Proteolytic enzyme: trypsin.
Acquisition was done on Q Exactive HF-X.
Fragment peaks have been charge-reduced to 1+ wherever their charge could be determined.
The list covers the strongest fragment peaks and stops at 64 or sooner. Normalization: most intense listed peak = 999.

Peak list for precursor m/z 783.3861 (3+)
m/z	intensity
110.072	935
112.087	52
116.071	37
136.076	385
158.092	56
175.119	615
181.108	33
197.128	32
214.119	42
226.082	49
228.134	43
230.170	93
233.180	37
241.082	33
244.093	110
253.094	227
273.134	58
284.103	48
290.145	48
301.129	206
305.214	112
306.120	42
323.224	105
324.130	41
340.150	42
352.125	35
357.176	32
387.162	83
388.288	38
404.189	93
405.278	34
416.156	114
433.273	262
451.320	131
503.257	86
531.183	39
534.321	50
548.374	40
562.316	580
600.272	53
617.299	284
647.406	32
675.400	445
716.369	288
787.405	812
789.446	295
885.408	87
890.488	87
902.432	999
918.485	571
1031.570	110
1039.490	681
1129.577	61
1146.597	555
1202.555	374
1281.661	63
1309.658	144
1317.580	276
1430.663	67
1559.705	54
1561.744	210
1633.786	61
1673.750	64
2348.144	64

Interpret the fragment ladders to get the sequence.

The precursor m/z of 783.3861 at charge 3+ translates to a neutral mass of 2347.136 Da.

The y ladder begins at 19.018 (water plus a proton) and is read from the C-terminus:
y1 175.119: +156.101 = R
y2 290.145: +115.026 = D
y3 404.189: +114.044 = N
y4 503.257: +99.068 = V
y5 617.299: +114.042 = N
y6 716.369: +99.070 = V
y7 787.405: +71.036 = A
y8 902.432: +115.027 = D
y9 1039.490: +137.058 = H
y10 1202.555: +163.065 = Y
y11 1317.580: +115.025 = D
y12 1430.663: +113.083 = L/I
y13 1559.705: +129.042 = E
y14 1673.750: +114.045 = N
Remainder from the last y ion to MH+: 674.39 = residues left unassigned

b series, read from the N-terminus, beginning at a proton (1.007):
b1 433.273: +432.266 = Q with the terminal +304.21
b2 562.316: +129.043 = E
b3 675.400: +113.084 = L/I
b4 789.446: +114.046 = N
b5 918.485: +129.039 = E
b6 1031.570: +113.085 = L/I
b7 1146.597: +115.027 = D
b8 1309.658: +163.061 = Y
b10 1561.744: +252.086 = a gap that fits D + H (order open)

Result: (+304.21)-QELNELDYHDAVNVNDR, 2347.137 Da (calculated). The mass differences alone cannot distinguish L from I.

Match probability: 99%
Marked peaks: y1 (175.12) | y2 (290.15) | y3 (404.19) | y4 (503.26) | y5 (617.30) | y6 (716.37) | y7 (787.41) | y8 (902.43) | y9 (1039.49) | y10 (1202.56) | y11 (1317.58) | y12 (1430.66) | y13 (1559.71) | y14 (1673.75) | b1 (433.27) | b2 (562.32) | b3 (675.40) | b4 (789.45) | b5 (918.49) | b6 (1031.57) | b7 (1146.60) | b8 (1309.66) | b10 (1561.74) | y1-17 (158.09) | y3-17 (387.16) | y5-17 (600.27) | y8-17 (885.41) | b7-17 (1129.58) | a1 (405.28) | a2 (534.32) | a3 (647.41) | a5 (890.49) | a8 (1281.66) | precursor (2348.14) | VN internal (214.12) | NE-18 internal (226.08) | LN internal (228.13) | NE internal (244.09) | HD internal (253.09) | YH-28 internal (273.13) | YH internal (301.13) | HDA internal (324.13) | ELN internal (357.18) | DYH internal (416.16) | DYHD internal (531.18) | H immonium (110.07) | R-17 immonium (112.09) | Y immonium (136.08) | intact tag (305.21)